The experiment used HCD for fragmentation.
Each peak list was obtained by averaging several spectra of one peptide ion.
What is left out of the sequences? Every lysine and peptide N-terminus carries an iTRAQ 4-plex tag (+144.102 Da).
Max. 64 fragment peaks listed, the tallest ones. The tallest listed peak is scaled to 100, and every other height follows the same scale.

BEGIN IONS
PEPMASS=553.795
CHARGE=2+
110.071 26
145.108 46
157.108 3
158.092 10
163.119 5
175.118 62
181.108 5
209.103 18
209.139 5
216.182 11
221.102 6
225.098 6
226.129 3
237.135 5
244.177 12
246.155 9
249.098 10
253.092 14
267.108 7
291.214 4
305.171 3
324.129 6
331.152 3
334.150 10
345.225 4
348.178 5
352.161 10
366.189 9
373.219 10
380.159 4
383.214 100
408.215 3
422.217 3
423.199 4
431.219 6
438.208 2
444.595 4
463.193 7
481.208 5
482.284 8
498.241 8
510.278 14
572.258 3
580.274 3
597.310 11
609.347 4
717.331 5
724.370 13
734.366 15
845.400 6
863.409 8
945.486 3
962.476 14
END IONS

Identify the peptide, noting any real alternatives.
VEHVDHAR, probability 99%

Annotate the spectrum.
immonium H = 110.071, intact tag = 145.108, y_1-18 = 157.108, y_1-17 = 158.092, y_1 = 175.118, HA-28 internal = 181.108, HA internal = 209.103, HV-28 internal = 209.139, a_1 = 216.182, DH-28 internal = 225.098, HV internal = 237.135, b_1 = 244.177, y_2 = 246.155, EH-18 internal = 249.098, DH internal = 253.092, EH internal = 267.108, DHA internal = 324.129, a_2 = 345.225, HVD internal = 352.161, y_3-17 = 366.189, b_2 = 373.219, y_3 = 383.214, b_6-18^2+ = 422.217, y_7-18^2+ = 423.199, b_6^2+ = 431.219, EHVD internal = 481.208, a_3 = 482.284, y_4 = 498.241, b_3 = 510.278, y_5 = 597.310, b_4 = 609.347, b_5 = 724.370, y_6 = 734.366, y_7-18 = 845.400, y_7 = 863.409

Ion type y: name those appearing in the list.
y1, y2, y3, y4, y5, y6 and y7.

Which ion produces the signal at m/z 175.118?
The signal at m/z 175.118 corresponds to y_1, namely the last residue (R), charge 1+.